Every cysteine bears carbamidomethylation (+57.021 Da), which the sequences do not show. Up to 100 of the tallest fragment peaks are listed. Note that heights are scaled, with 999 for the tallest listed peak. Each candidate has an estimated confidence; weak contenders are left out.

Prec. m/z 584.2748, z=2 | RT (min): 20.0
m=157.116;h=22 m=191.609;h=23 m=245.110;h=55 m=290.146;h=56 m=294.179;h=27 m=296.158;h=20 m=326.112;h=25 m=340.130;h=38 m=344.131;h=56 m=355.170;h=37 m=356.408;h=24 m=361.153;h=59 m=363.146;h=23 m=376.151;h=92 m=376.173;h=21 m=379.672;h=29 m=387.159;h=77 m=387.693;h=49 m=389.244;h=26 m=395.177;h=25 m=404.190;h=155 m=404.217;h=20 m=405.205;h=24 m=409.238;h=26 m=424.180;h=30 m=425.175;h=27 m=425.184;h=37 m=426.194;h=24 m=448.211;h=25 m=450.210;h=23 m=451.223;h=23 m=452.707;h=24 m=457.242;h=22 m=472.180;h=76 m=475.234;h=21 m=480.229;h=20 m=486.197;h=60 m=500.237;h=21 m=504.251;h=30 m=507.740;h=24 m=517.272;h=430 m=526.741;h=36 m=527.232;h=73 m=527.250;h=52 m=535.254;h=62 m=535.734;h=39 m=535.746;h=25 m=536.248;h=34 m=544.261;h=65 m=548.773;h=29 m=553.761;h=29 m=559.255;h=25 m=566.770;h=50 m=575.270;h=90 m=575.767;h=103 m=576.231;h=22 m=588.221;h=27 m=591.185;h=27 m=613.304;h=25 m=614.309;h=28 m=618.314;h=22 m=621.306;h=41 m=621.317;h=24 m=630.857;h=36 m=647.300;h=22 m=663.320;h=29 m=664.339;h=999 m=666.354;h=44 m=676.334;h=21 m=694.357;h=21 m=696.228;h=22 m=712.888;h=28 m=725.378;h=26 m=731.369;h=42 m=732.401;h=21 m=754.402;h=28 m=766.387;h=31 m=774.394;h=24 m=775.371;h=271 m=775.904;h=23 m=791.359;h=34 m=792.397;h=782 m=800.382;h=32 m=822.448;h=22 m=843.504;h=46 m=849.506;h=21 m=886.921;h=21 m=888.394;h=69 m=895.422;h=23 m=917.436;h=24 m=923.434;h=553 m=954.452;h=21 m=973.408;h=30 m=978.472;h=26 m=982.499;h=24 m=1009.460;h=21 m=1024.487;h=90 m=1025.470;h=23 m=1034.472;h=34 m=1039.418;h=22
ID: E(me)TMQFLNDR (0.90)
PTMs: methylation on E1
Formula: C49H78N14O17S
Calculated mass: 1166.5390 Da
Explained intensity: 61%
Backbone bonds with an ion: 7 of 8
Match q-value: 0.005
Measured neutral mass: 1166.535 Da
Residues the ladder does not order: D8-R9
What each peak is:
  290.146 y2
  404.190 y3
  517.272 y4
  664.339 y5
  792.397 y6
  923.434 y7
  1024.487 y8
  245.110 b2
  376.151 b3
  387.159 y3-NH3
  500.237 y4-NH3
  774.394 y6-H2O
  775.371 y6-NH3
  387.693 y6-H2O++
  486.197 b4-H2O
  575.270 prec-H2O++
  575.767 prec-NH3++
  361.153 int TMQ

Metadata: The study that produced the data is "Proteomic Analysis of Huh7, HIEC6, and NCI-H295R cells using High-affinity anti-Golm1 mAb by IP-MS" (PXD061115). The sample under study is from Homo sapiens. Conditions of this sample: strain: HIEC-6; treatment: control IgG pull-down; extract: immunoprecipitation. Peptides were generated by digestion with trypsin. Measured on Bruker Daltonics timsTOF series.